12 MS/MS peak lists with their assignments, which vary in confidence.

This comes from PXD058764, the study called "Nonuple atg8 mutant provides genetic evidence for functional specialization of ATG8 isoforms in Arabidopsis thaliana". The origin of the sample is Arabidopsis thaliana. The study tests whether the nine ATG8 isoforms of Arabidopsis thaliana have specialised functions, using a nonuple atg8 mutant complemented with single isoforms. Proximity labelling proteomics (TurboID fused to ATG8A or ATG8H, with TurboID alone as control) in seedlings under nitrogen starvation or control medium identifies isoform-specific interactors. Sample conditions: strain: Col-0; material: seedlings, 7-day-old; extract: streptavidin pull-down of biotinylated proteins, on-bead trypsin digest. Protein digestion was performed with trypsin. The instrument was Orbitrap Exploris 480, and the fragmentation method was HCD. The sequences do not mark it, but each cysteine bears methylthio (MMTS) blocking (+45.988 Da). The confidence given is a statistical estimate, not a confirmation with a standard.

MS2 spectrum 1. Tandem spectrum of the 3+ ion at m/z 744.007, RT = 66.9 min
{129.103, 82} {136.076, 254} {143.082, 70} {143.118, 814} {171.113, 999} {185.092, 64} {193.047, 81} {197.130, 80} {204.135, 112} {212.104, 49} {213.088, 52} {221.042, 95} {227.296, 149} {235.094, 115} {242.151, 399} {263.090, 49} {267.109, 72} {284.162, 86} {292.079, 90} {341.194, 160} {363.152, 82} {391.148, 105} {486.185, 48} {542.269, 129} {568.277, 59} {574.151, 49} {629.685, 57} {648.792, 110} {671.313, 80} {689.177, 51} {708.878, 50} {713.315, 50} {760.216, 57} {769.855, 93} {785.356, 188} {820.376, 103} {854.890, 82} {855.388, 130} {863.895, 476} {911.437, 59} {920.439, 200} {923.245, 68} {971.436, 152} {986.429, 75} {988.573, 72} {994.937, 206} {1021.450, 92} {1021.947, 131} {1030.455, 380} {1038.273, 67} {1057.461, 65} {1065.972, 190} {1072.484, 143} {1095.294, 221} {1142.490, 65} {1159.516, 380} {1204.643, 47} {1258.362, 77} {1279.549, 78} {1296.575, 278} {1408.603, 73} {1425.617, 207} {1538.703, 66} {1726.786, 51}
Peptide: VAACISTIEHSTWNESNHGK (prob. 0.99)
Elemental formula: C93H144N28O32S2 | Bond coverage: 17 of 19 | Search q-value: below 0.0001
What each peak is:
129.103 y1-H2O
143.082 int(AA)
143.118 a2
171.113 b2
193.047 int(AC-CO)
204.135 y2
221.042 int(AC)
235.094 int(CI-CO)
242.151 b3
263.090 int(CI)
267.109 int(EH)
292.079 int(AAC)
341.194 y3
363.152 a4
391.148 b4
542.269 y5
648.792 y11^2
671.313 y6
713.315 y12^2
769.855 y13^2
785.356 y7
820.376 y14^2
854.890 y15-H2O^2
855.388 y15-NH3^2
863.895 y15^2
911.437 y16-H2O^2
920.439 y16^2
971.436 y8
986.429 y17-NH3^2
994.937 y17^2
1021.450 y18-H2O^2
1021.947 y18-NH3^2
1030.455 y18^2
1057.461 y19-NH3^2
1065.972 y19^2
1072.484 y9
1142.490 y10-NH3
1159.516 y10
1279.549 y11-NH3
1296.575 y11
1408.603 y12-NH3
1425.617 y12
1538.703 y13
1726.786 y15

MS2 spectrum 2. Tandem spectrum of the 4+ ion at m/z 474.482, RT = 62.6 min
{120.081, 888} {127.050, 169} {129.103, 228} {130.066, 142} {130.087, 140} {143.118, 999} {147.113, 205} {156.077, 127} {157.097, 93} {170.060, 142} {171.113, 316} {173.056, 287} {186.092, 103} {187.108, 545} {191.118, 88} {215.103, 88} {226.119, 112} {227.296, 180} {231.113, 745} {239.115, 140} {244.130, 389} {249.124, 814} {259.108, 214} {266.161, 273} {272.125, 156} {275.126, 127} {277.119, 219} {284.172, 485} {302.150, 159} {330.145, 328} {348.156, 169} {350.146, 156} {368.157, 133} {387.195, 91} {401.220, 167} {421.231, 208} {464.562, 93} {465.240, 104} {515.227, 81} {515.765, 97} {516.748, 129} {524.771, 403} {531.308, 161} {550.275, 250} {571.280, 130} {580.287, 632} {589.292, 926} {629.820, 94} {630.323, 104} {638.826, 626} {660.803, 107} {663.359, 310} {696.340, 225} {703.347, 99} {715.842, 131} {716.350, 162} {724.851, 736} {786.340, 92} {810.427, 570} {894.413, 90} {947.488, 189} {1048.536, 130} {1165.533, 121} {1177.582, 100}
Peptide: EFAVGN[+0.9840]VETHFIEHHK (prob. 0.99)
Elemental formula: C86H123N23O26 | Bond coverage: 14 of 15 | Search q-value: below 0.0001
What each peak is:
120.081 imm. F
129.103 y1-H2O
130.087 y1-NH3
143.118 int(AV-CO)
147.113 y1
157.097 int(VG)
171.113 int(AV)
173.056 int(GN[+0.9840])
187.108 int(N[+0.9840]V-CO)
215.103 int(N[+0.9840]V)
239.115 int(TH)
249.124 a2
259.108 b2-H2O
266.161 y2-H2O
272.125 int(VGN[+0.9840])
275.126 int(HH)
277.119 b2
284.172 y2
330.145 b3-H2O
348.156 b3
350.146 int(ETH-H2O)
368.157 int(ETH)
421.231 y3
464.562 y11^3
465.240 y7-H2O^2
515.227 int(ETHF)
515.765 y8-H2O^2
524.771 y8^2
550.275 y4
580.287 y9-H2O^2
589.292 y9^2
629.820 y10-H2O^2
630.323 y10-H2O^2 13C
638.826 y10^2
663.359 y5
696.340 y11^2
715.842 y12-H2O^2
716.350 y12-H2O^2 13C
724.851 y12^2
810.427 y6
947.488 y7
1048.536 y8
1177.582 y9

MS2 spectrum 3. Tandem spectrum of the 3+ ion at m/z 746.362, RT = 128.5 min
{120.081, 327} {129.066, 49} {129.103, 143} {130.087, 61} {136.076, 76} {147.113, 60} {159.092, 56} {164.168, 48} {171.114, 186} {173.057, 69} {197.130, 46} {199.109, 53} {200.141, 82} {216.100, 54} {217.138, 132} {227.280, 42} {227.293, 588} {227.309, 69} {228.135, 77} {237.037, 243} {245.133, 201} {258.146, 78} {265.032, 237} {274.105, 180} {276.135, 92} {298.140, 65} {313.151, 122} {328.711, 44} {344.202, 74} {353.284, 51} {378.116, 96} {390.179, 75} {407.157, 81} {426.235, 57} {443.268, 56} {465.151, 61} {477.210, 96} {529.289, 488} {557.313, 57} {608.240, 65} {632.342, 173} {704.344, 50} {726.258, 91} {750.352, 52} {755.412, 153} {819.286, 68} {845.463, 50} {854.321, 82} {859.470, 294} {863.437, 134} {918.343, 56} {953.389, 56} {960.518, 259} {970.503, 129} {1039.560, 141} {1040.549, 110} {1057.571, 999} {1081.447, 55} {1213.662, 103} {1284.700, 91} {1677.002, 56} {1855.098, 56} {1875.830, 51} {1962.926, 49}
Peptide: DCLSNFQVAGVPTNIN[-17.0265]FLQK (prob. 0.40) / DCLSNFQVAGVPTNINFLQ[-17.0265]K (prob. 0.30)
Too few site-determining ions to place the modification firmly.
What each peak is (first sequence):
120.081 imm. F
129.066 int(AG)
129.103 y1-H2O
130.087 y1-NH3
147.113 y1
171.114 int(VA)
197.130 int(VP)
199.109 int(PT)
200.141 int(QV-CO)
216.100 int(TN)
228.135 int(QV)
237.037 a2
258.146 y2-NH3
265.032 b2
276.135 int(FQ)
313.151 int(PTN)
378.116 b3
390.179 int(NFQ)
426.235 int(PTNI)
465.151 b4
477.210 int(SNFQ)
529.289 y9^2
632.342 y5
726.258 b6
854.321 b7
859.470 y7
953.389 b8
960.518 y8
1039.560 y9-H2O
1040.549 y9-NH3
1057.571 y9
1081.447 b10
1213.662 y11
1284.700 y12
1962.926 b18

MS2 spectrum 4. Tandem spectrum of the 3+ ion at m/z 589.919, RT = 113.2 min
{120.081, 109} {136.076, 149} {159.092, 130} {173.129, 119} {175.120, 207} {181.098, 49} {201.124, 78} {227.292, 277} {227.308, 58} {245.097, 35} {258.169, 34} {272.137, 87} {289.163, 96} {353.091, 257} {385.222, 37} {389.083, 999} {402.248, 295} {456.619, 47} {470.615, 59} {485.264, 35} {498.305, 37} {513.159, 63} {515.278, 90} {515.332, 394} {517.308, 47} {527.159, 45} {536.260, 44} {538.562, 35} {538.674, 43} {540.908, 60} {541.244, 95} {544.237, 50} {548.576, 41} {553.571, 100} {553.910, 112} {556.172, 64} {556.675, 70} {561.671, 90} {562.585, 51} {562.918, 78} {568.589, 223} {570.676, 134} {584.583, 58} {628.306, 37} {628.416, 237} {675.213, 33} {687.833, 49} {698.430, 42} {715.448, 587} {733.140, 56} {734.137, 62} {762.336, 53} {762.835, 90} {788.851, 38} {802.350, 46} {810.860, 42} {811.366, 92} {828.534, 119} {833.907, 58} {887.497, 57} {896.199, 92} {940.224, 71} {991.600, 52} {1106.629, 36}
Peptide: M[+15.9949]PCTEDYLSLILNR, carrying a calcium ion in place of two protons (+37.947 Da) at an undetermined site (prob. 0.90)
What each peak is:
136.076 imm. Y
175.120 y1
181.098 b2-CH4SO
245.097 b2
258.169 y4^2
272.137 y2-NH3
289.163 y2
385.222 y3-NH3
402.248 y3
498.305 y4-NH3
515.332 y4
540.908 y13^3
541.244 y13^3 13C
568.589 precursor-CH4SO^3
628.306 y10-H2O^2
628.416 y5
687.833 y11^2
715.448 y6
762.336 y12^2
762.835 y12^2 13C
802.350 y13-NH3^2
810.860 y13^2
828.534 y7
940.224 b7
991.600 y8
1106.629 y9

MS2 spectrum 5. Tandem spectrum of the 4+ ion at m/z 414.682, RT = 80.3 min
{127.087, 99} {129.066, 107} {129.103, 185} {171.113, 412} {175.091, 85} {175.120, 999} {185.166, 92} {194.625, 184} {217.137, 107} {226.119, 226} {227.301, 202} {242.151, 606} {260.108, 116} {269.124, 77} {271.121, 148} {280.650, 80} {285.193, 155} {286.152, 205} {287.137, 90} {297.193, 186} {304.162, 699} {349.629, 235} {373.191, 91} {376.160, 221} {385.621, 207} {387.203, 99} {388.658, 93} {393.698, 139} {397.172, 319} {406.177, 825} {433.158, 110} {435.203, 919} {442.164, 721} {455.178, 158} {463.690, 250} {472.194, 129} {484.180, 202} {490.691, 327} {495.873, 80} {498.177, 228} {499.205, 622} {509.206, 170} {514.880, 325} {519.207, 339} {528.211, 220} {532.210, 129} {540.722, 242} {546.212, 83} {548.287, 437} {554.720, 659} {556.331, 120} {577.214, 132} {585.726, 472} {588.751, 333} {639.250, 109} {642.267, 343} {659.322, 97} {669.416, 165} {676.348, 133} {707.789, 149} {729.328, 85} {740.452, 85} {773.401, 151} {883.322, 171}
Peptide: LGAMLDEDPQLMER with a calcium ion in place of two protons (+37.947 Da); the site is not settled (prob. 0.90)
What each peak is:
171.113 b2
175.120 y1
242.151 b3
260.108 int(GAM)
286.152 y2-H2O
287.137 y2-NH3
304.162 y2
373.191 b4
387.203 y6^2
435.203 y3
548.287 y4
577.214 y9-NH3^2
585.726 y9^2
639.250 b6
642.267 y10^2
659.322 y5-NH3
676.348 y5
707.789 y11^2
773.401 y6
883.322 b8

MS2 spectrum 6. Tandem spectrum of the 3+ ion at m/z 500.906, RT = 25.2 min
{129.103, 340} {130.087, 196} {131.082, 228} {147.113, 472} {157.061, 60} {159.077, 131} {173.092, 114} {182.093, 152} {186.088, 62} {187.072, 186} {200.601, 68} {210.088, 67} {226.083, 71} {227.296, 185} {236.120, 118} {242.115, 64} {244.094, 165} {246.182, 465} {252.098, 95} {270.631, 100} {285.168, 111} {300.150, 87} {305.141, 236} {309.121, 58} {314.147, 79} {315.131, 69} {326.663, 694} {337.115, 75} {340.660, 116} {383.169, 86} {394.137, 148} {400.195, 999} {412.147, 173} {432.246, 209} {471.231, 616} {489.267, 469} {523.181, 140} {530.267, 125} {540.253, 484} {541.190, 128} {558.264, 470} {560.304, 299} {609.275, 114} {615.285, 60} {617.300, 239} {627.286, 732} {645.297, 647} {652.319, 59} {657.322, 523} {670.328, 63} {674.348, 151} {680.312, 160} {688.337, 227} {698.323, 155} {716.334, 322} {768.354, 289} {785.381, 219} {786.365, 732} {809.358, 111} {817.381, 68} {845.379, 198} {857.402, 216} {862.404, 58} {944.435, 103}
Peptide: no peptide assigned

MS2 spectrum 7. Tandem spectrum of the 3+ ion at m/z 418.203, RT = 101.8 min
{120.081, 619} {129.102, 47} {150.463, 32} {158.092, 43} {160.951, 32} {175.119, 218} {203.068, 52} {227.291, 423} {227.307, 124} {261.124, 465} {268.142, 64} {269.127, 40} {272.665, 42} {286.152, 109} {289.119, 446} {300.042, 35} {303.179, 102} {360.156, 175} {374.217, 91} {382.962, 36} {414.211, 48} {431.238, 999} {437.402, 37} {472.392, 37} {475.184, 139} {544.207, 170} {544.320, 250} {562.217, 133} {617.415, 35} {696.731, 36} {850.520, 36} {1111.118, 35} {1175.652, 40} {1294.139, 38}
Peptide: [+26.0157]-DFADSFLGAQR (prob. 0.90)
Bond coverage: 9 of 10 | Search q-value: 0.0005
What each peak is:
120.081 imm. F
158.092 y1-NH3
175.119 y1
203.068 int(DS)
261.124 a2
272.665 y5^2
286.152 y2-NH3
289.119 b2
303.179 y2
360.156 b3
374.217 y3
414.211 y4-NH3
431.238 y4
475.184 b4
544.207 b5-H2O
544.320 y5
562.217 b5

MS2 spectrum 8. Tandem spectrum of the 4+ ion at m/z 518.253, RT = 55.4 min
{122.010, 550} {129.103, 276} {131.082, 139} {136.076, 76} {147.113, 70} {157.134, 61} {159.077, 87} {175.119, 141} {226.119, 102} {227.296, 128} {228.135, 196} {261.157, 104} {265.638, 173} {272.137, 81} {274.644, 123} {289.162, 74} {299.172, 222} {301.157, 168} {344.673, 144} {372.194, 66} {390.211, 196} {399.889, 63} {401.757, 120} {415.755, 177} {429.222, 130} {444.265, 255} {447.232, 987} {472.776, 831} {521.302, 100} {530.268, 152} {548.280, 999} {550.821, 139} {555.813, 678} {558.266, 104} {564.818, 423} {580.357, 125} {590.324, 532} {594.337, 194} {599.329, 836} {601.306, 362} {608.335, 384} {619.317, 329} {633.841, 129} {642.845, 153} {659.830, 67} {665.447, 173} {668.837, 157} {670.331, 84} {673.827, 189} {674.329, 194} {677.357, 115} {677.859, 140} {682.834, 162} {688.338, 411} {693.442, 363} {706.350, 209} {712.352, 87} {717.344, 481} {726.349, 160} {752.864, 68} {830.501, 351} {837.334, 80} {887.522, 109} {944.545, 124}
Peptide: [+26.0157]-RVLGQLHGGPSSCSATGTNR (prob. 0.85)
Bond coverage: 15 of 19 | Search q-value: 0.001
What each peak is:
131.082 int(SA-CO)
159.077 int(SA)
175.119 y1
265.638 y5-H2O^2
272.137 y2-NH3
274.644 y5^2
289.162 y2
299.172 int(LGQ)
301.157 y6-H2O^2
344.673 y7-H2O^2
390.211 y3
415.755 b7^2
429.222 y4-H2O
444.265 b8^2
447.232 y4
472.776 b9^2
521.302 b10^2
530.268 y5-H2O
548.280 y5
555.813 b11-H2O^2
564.818 b11^2
580.357 b5
599.329 b12-H2O^2
601.306 y6-H2O
608.335 b12^2
619.317 y6
665.447 a6
673.827 b13-H2O^2
674.329 b13-H2O^2 13C
682.834 b13^2
688.338 y7-H2O
693.442 b6
706.350 y7
717.344 b14-H2O^2
726.349 b14^2
752.864 b15-H2O^2
830.501 b7
837.334 y8-H2O
887.522 b8
944.545 b9

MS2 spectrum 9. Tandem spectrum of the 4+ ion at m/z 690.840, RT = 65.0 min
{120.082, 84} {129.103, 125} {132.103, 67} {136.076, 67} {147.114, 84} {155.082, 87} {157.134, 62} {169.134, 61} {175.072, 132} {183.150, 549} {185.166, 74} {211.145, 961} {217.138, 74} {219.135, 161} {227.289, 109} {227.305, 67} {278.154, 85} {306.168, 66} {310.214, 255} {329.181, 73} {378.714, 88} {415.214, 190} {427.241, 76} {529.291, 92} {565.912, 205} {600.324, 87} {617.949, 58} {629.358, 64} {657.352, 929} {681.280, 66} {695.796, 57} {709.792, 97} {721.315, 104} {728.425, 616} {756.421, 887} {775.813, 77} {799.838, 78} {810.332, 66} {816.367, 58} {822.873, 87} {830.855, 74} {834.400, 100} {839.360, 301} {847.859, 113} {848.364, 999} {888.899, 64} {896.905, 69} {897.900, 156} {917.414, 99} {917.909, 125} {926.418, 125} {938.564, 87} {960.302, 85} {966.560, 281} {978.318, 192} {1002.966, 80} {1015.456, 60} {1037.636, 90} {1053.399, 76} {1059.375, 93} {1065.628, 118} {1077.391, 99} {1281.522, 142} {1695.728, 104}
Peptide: RIMGAAGVPLVPGYH[+15.9949]GH[+15.9949]EQDIDHMK (prob. 0.30) / RIMGAAGVPLVP[+15.9949]GYHGH[+15.9949]EQDIDHMK (prob. 0.05) / RIMGAAGVPLVP[+15.9949]GYH[+15.9949]GHEQDIDHMK (prob. 0.05)
Too few site-determining ions to place the modification firmly.
What each peak is (first sequence):
129.103 y1-H2O
136.076 imm. Y
147.114 y1
155.082 int(PG)
183.150 int(PL-CO)
211.145 int(PL)
278.154 y2
310.214 int(VPL)
329.181 b7^2
378.714 b8^2
415.214 y3
427.241 b9^2
529.291 b5
565.912 y14^3
600.324 b6
629.358 a7
657.352 b7
681.280 y11-NH3^2
728.425 a8
756.421 b8
799.838 y13^2
839.360 y14-H2O^2
848.364 y14^2
888.899 y15-H2O^2
897.900 y15^2
938.564 a10
966.560 b10
1002.966 y17^2
1015.456 y8
1037.636 a11
1065.628 b11
1695.728 y14

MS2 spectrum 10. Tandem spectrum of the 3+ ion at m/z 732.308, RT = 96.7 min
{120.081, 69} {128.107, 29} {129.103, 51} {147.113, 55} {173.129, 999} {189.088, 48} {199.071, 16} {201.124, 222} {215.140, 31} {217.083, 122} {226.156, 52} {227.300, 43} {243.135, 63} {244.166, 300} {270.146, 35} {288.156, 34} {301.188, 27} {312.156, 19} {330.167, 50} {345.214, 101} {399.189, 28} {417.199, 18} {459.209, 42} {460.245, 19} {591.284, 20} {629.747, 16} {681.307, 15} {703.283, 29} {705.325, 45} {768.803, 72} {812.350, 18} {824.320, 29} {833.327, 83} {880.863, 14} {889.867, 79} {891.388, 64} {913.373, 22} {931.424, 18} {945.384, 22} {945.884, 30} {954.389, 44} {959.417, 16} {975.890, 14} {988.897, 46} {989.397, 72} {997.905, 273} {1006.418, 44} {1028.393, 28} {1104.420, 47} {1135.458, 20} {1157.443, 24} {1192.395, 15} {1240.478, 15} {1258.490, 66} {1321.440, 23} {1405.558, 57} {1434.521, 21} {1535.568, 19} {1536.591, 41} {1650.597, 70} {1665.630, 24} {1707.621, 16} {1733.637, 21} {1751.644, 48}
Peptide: SLSELEMFTEDGENMDTPK and a sodium ion in place of a proton (+21.982 Da), position not fixed by the fragments (prob. 0.90)
What each peak is:
120.081 imm. F
129.103 y1-H2O
147.113 y1
173.129 a2
189.088 int(SE-CO)
199.071 int(SE-H2O)
201.124 b2
215.140 int(EL-CO)
217.083 int(SE)
226.156 y2-H2O
243.135 int(EL)
244.166 y2
270.146 b3-H2O
288.156 b3
312.156 int(LSE-H2O)
330.167 int(LSE)
345.214 y3
399.189 b4-H2O
417.199 b4
459.209 int(SELE)
460.245 y4
591.284 y5
629.747 y11^2
703.283 y12^2
705.325 y6
768.803 y13^2
824.320 y14-H2O^2
833.327 y14^2
880.863 y15-H2O^2
889.867 y15^2
891.388 y8
945.384 y16-H2O^2
945.884 y16-H2O^2 13C
954.389 y16^2
988.897 y17-H2O^2
989.397 y9-NH3
997.905 y17^2
1006.418 y9
1157.443 y10
1240.478 y11-H2O
1258.490 y11
1405.558 y12
1536.591 y13
1665.630 y14

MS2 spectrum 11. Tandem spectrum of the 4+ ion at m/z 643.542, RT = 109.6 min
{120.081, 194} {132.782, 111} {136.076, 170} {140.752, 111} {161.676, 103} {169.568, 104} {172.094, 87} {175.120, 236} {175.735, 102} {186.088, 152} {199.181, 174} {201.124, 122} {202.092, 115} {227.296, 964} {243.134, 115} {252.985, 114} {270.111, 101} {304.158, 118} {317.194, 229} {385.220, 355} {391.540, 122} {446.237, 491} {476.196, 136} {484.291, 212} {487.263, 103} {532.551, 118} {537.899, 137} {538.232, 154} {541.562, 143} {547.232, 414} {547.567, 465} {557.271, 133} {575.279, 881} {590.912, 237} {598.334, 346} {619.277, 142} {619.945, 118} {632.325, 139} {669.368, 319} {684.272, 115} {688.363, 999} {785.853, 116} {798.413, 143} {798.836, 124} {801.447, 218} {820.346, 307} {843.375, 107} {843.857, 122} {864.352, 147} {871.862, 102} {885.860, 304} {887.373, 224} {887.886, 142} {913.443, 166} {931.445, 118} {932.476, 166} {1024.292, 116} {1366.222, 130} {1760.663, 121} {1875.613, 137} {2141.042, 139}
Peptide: RVEVNAEDEETTVEMILEEAAR, carrying a calcium ion in place of two protons (+37.947 Da) at an undetermined site (prob. 0.90)
What each peak is:
175.120 y1
186.088 int(NA)
201.124 int(TV)
243.134 int(LE)
317.194 y3
385.220 b3
446.237 y4
484.291 b4
487.263 int(EMIL)
557.271 y5-H2O
575.279 y5
598.334 b5
669.368 b6
688.363 y6
798.413 b7
801.447 y7
820.346 b14^2
885.860 b15^2
887.373 y15^2
913.443 b8

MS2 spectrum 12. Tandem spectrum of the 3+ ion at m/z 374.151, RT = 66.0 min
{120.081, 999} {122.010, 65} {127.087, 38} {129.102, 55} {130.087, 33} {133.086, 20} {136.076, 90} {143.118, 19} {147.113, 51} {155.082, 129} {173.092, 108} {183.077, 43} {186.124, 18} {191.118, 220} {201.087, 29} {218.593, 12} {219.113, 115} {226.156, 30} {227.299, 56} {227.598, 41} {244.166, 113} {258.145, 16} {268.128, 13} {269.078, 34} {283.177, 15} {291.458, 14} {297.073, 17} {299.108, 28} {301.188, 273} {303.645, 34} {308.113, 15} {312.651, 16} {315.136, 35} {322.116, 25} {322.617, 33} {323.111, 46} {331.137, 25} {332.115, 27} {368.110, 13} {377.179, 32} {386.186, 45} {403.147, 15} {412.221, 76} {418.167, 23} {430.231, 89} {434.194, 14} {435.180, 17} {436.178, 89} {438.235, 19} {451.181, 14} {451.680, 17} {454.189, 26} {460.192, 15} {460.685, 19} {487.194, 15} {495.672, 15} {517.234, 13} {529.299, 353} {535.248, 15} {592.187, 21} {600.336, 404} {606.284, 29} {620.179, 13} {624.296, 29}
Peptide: EACFAVEGPK plus an aluminium ion in place of three protons (+23.958 Da), site not determined (prob. 0.90)
What each peak is:
120.081 imm. F
127.087 int(GP-CO)
129.102 y1-H2O
130.087 y1-NH3
147.113 y1
155.082 int(GP)
173.092 a2
183.077 b2-H2O
191.118 int(FA-CO)
201.087 b2
218.593 y4-H2O^2
219.113 int(FA)
226.156 y2-H2O
227.598 y4^2
244.166 y2
268.128 y5-H2O^2
269.078 int(CF-CO)
283.177 y3-H2O
297.073 int(CF)
301.188 y3
303.645 y6-H2O^2
312.651 y6^2
331.137 y9^3
368.110 int(ACF)
377.179 y7-H2O^2
386.186 y7^2
436.178 y4-H2O
451.680 y8-H2O^2
454.189 y4
460.685 y8^2
487.194 y9-H2O^2
535.248 y5-H2O
606.284 y6-H2O
624.296 y6